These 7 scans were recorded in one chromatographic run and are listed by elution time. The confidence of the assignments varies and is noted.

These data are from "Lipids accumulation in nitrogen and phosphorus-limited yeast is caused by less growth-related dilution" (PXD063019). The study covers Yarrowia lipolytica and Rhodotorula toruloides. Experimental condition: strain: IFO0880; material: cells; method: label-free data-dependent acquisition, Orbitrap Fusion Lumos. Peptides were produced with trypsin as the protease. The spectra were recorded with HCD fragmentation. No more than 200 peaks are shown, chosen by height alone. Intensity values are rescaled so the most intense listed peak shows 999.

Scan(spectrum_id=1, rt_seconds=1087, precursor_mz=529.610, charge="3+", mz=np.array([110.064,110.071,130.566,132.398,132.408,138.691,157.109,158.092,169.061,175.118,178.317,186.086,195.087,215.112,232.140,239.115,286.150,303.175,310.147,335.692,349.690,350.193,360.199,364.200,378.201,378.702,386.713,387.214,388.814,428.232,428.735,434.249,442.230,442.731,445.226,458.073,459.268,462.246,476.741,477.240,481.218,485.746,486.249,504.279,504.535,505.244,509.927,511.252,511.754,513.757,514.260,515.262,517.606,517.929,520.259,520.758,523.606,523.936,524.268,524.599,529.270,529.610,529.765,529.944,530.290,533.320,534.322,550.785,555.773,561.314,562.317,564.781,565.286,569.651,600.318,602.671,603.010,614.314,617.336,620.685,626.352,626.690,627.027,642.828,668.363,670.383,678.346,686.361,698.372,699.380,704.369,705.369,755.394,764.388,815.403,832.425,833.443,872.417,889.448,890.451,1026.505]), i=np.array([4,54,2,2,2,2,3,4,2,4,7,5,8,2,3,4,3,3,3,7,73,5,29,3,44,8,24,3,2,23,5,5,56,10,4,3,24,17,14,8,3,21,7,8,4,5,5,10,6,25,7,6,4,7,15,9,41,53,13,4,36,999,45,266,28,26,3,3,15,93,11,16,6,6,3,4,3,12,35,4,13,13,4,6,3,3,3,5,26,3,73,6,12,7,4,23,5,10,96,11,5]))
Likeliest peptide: RSAFVHGQSSAVGAGR - 99%
Modified residues: none | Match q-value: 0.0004 | Residues whose order the peaks leave open: R1-A3, S10-A11
Annotated peaks:
| m/z | ion |
|---|---|
| 110.07 | imm. H |
| 157.11 | y1-H2O |
| 158.09 | b3++ |
| 175.12 | y1 |
| 186.09 | int. GQ |
| 195.09 | int. HG |
| 215.11 | y2-NH3 |
| 232.14 | y2 |
| 286.15 | y3-NH3 |
| 303.18 | y3 |
| 349.69 | b6++ |
| 350.19 | b6++ iso1 |
| 360.20 | y4 |
| 378.20 | b7++ |
| 378.70 | b7++ iso1 |
| 434.25 | a4 |
| 442.23 | b8++ |
| 442.73 | b8++ iso1 |
| 445.23 | y10++ |
| 459.27 | y5 |
| 462.25 | b4 |
| 476.74 | b9-H2O++ |
| 477.24 | b9-H2O++ iso1 |
| 485.75 | b9++ |
| 486.25 | b9++ iso1 |
| 505.24 | y11-NH3++ |
| 513.76 | y11++ |
| 514.26 | y11++ iso1 |
| 520.26 | b10-H2O++ |
| 520.76 | b10-H2O++ iso1 |
| 523.61 | p-H2O+++ |
| 523.94 | p-NH3+++ |
| 524.27 | p-NH3+++ iso1 |
| 524.60 | p-NH3+++ iso2 |
| 529.61 | p+++ |
| 529.94 | p+++ iso1 |
| 533.32 | a5 |
| 534.32 | a5 iso1 |
| 555.77 | b11-H2O++ |
| 561.31 | b5 |
| 562.32 | b5 iso1 |
| 564.78 | b11++ |
| 565.29 | b11++ iso1 |
| 614.31 | b12++ |
| 617.34 | y7 |
| 642.83 | b13++ |
| 678.35 | b14++ |
| 686.36 | y8-H2O |
| 698.37 | b6 |
| 699.38 | b6 iso1 |
| 704.37 | y8 |
| 705.37 | y8 iso1 |
| 755.39 | b7 |
| 815.40 | y9-NH3 |
| 832.43 | y9 |
| 872.42 | y10-NH3 |
| 889.45 | y10 |
| 890.45 | y10 iso1 |
| 1026.51 | y11 |

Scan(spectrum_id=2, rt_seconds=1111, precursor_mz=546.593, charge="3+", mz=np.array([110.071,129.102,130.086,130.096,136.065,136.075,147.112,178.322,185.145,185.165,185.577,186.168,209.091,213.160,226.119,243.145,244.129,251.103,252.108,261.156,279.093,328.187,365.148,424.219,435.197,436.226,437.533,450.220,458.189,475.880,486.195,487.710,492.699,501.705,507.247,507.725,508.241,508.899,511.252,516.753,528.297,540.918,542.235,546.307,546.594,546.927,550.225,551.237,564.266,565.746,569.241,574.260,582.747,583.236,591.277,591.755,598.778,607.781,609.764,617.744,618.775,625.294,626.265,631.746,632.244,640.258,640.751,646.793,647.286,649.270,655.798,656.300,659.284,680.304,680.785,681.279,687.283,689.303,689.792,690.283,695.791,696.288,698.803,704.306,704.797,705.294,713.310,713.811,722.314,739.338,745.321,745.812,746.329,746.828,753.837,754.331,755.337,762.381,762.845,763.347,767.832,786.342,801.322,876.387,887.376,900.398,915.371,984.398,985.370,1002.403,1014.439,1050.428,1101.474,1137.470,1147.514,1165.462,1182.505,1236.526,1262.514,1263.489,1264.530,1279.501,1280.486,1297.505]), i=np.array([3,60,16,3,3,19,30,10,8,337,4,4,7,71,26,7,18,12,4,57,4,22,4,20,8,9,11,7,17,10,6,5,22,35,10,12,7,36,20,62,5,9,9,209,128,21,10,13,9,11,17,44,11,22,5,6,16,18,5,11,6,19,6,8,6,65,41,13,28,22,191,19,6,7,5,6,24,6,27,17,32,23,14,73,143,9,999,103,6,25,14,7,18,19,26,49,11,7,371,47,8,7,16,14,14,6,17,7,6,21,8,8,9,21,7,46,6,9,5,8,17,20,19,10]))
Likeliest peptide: LVDYDRHNNSYNK - 99%
Modified residues: none | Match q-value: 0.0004 | Residues whose order the peaks leave open: none
Annotated peaks:
| m/z | ion |
|---|---|
| 110.07 | imm. H |
| 129.10 | y1-H2O |
| 130.09 | y1-NH3 |
| 136.08 | imm. Y |
| 147.11 | y1 |
| 185.17 | a2 |
| 186.17 | a2 iso1 |
| 213.16 | b2 |
| 243.15 | y2-H2O |
| 244.13 | y2-NH3 |
| 251.10 | int. SY |
| 252.11 | int. HN |
| 261.16 | y2 |
| 328.19 | b3 |
| 365.15 | int. NSY |
| 424.22 | y3 |
| 435.20 | int. YDR |
| 437.53 | y10+++ |
| 450.22 | b7++ |
| 475.88 | y11+++ |
| 507.25 | b8++ |
| 508.24 | y8-NH3++ |
| 508.90 | y12+++ |
| 511.25 | y4 |
| 516.75 | y8++ |
| 540.92 | p-NH3+++ |
| 546.59 | p+++ |
| 546.93 | p+++ iso1 |
| 550.23 | int. DYDR |
| 564.27 | b9++ |
| 565.75 | y9-NH3++ |
| 574.26 | y9++ |
| 598.78 | b10-H2O++ |
| 607.78 | b10++ |
| 625.29 | y5 |
| 646.79 | y10-H2O++ |
| 647.29 | y10-NH3++ |
| 655.80 | y10++ |
| 656.30 | y10++ iso1 |
| 680.30 | b11-H2O++ |
| 704.31 | y11-H2O++ |
| 704.80 | y11-NH3++ |
| 705.29 | y11-NH3++ iso1 |
| 713.31 | y11++ |
| 713.81 | y11++ iso1 |
| 722.31 | y6-NH3 |
| 739.34 | y6 |
| 746.33 | b12++ |
| 746.83 | b12++ iso1 |
| 753.84 | y12-H2O++ |
| 754.33 | y12-NH3++ |
| 762.38 | b6 |
| 762.85 | y12++ |
| 763.35 | y12++ iso1 |
| 1147.51 | y9 |

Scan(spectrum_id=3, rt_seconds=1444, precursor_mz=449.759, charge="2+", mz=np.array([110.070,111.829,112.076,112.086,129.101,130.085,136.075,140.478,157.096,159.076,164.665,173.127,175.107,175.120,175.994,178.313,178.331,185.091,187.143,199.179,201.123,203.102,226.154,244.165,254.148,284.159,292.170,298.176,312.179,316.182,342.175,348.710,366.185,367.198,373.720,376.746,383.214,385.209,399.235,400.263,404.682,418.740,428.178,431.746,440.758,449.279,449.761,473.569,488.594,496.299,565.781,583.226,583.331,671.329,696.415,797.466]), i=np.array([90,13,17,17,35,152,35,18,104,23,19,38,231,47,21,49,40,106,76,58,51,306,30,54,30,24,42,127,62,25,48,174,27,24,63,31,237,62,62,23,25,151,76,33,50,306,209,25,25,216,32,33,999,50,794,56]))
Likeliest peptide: TTISIAHR - 99%
Modified residues: none | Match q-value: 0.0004 | Residues whose order the peaks leave open: none
Annotated peaks:
| m/z | ion |
|---|---|
| 110.07 | imm. H |
| 112.09 | imm. R-NH3 |
| 173.13 | int. IS-CO |
| 175.11 | a2 |
| 175.12 | y1 |
| 185.09 | b2-H2O |
| 201.12 | int. IS |
| 203.10 | b2 |
| 292.17 | y5++ |
| 298.18 | b3-H2O |
| 312.18 | y2 |
| 316.18 | b3 |
| 348.71 | y6++ |
| 366.19 | y3-NH3 |
| 383.21 | y3 |
| 385.21 | b4-H2O |
| 399.24 | y7++ |
| 440.76 | p-H2O++ |
| 449.76 | p++ |
| 496.30 | y4 |
| 583.33 | y5 |
| 696.42 | y6 |
| 797.47 | y7 |

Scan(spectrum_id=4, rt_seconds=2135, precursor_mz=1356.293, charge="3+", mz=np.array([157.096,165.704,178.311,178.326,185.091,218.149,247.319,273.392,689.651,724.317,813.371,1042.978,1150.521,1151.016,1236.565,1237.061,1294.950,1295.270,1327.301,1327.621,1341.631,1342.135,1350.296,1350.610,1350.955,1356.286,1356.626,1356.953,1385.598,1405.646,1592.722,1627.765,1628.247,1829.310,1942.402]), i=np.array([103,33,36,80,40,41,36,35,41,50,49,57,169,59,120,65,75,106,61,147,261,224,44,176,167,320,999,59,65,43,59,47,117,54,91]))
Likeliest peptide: SPPQSSSAAAMNQQPITAGSASGGQHNQQQQQMSQATQAK - 60%
Annotated peaks:
| m/z | ion |
|---|---|
| 157.10 | a2 |
| 185.09 | b2 |
| 218.15 | y2 |
| 724.32 | b8-H2O |
| 813.37 | b9 |
| 1042.98 | y19++ |
| 1150.52 | y22++ |
| 1151.02 | y22++ iso1 |
| 1236.57 | y24++ |
| 1237.06 | y24++ iso1 |
| 1341.63 | y26++ |
| 1342.14 | y26++ iso1 |
| 1350.30 | p-H2O+++ |
| 1350.61 | p-NH3+++ |
| 1350.96 | p-NH3+++ iso1 |
| 1356.29 | p+++ |
| 1356.63 | p+++ iso1 |
| 1356.95 | p+++ iso2 |
| 1385.60 | b14 |
| 1627.77 | y31++ |

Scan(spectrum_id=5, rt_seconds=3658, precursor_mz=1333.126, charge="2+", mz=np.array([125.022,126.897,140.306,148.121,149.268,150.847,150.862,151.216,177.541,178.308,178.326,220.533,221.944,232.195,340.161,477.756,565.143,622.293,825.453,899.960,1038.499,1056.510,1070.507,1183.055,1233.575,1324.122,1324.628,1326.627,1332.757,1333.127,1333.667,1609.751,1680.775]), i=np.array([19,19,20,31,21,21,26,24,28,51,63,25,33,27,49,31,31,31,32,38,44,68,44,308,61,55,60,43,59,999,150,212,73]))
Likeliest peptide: AQTPGANPFTAPGEGEEGEDVLHSVR - 90%
Modified residues: none | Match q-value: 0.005 | Residues whose order the peaks leave open: A1-Q2, P4-A6, N7-T10, P12-E14, G15-E19, D20-R26
Annotated peaks:
| m/z | ion |
|---|---|
| 340.16 | int. PGAN |
| 622.29 | b7-H2O |
| 825.45 | y7 |
| 1038.50 | b11-H2O |
| 1056.51 | b11 |
| 1070.51 | y20++ |
| 1183.06 | y23++ |
| 1233.58 | y24++ |
| 1324.12 | p-H2O++ |
| 1324.63 | p-H2O++ iso1 |
| 1326.63 | y12 |
| 1333.13 | p++ |
| 1609.75 | y15 |
| 1680.78 | y16 |

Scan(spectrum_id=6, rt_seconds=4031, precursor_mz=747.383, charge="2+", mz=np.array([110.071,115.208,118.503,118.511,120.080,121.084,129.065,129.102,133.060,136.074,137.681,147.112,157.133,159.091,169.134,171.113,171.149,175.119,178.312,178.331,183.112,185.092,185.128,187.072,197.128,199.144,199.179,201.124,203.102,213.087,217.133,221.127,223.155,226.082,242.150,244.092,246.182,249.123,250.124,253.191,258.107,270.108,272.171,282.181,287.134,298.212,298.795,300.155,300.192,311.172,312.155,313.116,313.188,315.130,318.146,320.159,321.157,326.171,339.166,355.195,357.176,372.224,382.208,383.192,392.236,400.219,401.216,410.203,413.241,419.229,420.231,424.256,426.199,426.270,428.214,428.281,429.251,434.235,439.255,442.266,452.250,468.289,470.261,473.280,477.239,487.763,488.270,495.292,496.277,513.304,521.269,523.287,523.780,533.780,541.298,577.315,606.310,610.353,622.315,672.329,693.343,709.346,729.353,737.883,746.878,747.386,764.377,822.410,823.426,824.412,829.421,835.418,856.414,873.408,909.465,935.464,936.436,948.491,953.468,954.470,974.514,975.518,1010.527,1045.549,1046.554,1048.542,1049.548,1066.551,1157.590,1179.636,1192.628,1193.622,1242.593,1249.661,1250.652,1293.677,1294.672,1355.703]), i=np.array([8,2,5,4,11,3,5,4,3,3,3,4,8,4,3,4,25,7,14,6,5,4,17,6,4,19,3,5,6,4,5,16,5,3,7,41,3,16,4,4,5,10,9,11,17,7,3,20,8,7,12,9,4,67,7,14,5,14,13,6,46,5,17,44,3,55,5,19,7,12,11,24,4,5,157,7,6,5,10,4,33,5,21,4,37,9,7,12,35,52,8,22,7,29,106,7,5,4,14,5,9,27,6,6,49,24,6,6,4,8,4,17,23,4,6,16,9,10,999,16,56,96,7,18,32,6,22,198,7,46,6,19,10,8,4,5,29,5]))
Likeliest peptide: GADALLPFSTSSATR - 99%
Modified residues: none | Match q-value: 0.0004 | Residues whose order the peaks leave open: G1-A2, S12-T14
Annotated peaks:
| m/z | ion |
|---|---|
| 120.08 | imm. F |
| 121.08 | imm. F iso1 |
| 129.07 | b2 |
| 157.13 | int. AL-CO |
| 175.12 | y1 |
| 185.13 | int. AL |
| 187.07 | int. AD |
| 226.08 | b3-H2O |
| 244.09 | b3 |
| 258.11 | int. ADA |
| 287.13 | a4 |
| 298.21 | int. ALL |
| 300.16 | int. DAL |
| 315.13 | b4 |
| 400.22 | a5 |
| 410.20 | b5-H2O |
| 413.24 | int. DALL |
| 428.21 | b5 |
| 434.24 | y4 |
| 477.24 | y9++ |
| 513.30 | a6 |
| 521.27 | y5 |
| 523.29 | b6-H2O |
| 533.78 | y10++ |
| 541.30 | b6 |
| 622.32 | y6 |
| 709.35 | y7 |
| 747.39 | p++ |
| 856.41 | y8 |
| 935.46 | y9-H2O |
| 936.44 | y9-NH3 |
| 953.47 | y9 |
| 954.47 | y9 iso1 |
| 1048.54 | y10-H2O |
| 1066.55 | y10 |
| 1179.64 | y11 |

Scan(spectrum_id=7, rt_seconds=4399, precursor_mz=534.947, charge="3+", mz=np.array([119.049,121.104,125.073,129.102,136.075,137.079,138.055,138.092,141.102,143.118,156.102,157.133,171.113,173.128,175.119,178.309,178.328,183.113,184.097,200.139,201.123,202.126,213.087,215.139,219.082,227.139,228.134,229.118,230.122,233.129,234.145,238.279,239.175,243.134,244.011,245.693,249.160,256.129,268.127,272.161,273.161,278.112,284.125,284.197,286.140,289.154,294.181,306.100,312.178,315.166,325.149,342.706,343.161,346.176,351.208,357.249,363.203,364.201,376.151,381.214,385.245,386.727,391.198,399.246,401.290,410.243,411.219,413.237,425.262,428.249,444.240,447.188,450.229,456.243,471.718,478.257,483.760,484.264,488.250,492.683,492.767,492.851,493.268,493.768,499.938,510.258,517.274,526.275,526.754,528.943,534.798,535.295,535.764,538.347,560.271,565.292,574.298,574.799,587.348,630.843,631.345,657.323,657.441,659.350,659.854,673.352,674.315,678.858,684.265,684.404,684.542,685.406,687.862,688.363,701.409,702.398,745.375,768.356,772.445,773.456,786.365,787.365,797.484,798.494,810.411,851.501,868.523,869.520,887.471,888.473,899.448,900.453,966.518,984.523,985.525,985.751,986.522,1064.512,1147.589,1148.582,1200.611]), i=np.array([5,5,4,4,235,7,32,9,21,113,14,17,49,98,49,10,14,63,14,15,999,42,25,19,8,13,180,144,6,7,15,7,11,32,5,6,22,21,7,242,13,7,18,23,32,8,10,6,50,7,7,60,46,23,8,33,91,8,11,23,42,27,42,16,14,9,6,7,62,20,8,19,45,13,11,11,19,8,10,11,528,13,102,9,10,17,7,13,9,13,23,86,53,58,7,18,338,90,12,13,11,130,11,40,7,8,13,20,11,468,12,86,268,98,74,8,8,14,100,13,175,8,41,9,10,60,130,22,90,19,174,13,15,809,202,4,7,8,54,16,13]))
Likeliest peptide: DLGGLYPDAYLLHR - 99%
Modified residues: none | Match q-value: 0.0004 | Residues whose order the peaks leave open: D1-L2
Annotated peaks:
| m/z | ion |
|---|---|
| 136.08 | imm. Y |
| 137.08 | imm. Y iso1 |
| 175.12 | y1 |
| 201.12 | a2 |
| 202.13 | a2 iso1 |
| 213.09 | int. PD |
| 228.13 | int. LGG |
| 229.12 | b2 |
| 230.12 | b2 iso1 |
| 268.13 | b3-H2O |
| 284.13 | int. PDA |
| 286.14 | b3 |
| 312.18 | y2 |
| 315.17 | a4 |
| 325.15 | b4-H2O |
| 343.16 | b4 |
| 351.21 | y5++ |
| 376.15 | int. YPD |
| 386.73 | y6++ |
| 391.20 | int. GGLY |
| 425.26 | y3 |
| 428.25 | a5 |
| 444.24 | y7++ |
| 447.19 | int. YPDA |
| 456.24 | b5 |
| 483.76 | y8-H2O++ |
| 484.26 | y8-H2O++ iso1 |
| 492.77 | y8++ |
| 493.27 | y8++ iso1 |
| 493.77 | y8++ iso2 |
| 528.94 | p-H2O+++ |
| 538.35 | y4 |
| 560.27 | int. PDAYL |
| 565.29 | y9-H2O++ |
| 574.30 | y9++ |
| 574.80 | y9++ iso1 |
| 630.84 | y10++ |
| 631.35 | y10++ iso1 |
| 659.35 | y11++ |
| 659.85 | y11++ iso1 |
| 673.35 | int. PDAYLL |
| 678.86 | y12-H2O++ |
| 687.86 | y12++ |
| 688.36 | y12++ iso1 |
| 701.41 | y5 |
| 772.45 | y6 |
| 887.47 | y7 |
| 888.47 | y7 iso1 |
| 966.52 | y8-H2O |
| 984.52 | y8 |
| 985.53 | y8 iso1 |
| 986.52 | y8 iso2 |
| 1147.59 | y9 |
Looks chimeric with: GLLEFEFSK/2 at m/z 535.28, with b2 171.11, y2 234.15, b3 284.20, y3 381.21, b4 413.24, y4 510.26, y5 657.32, y6 786.37, y7 899.45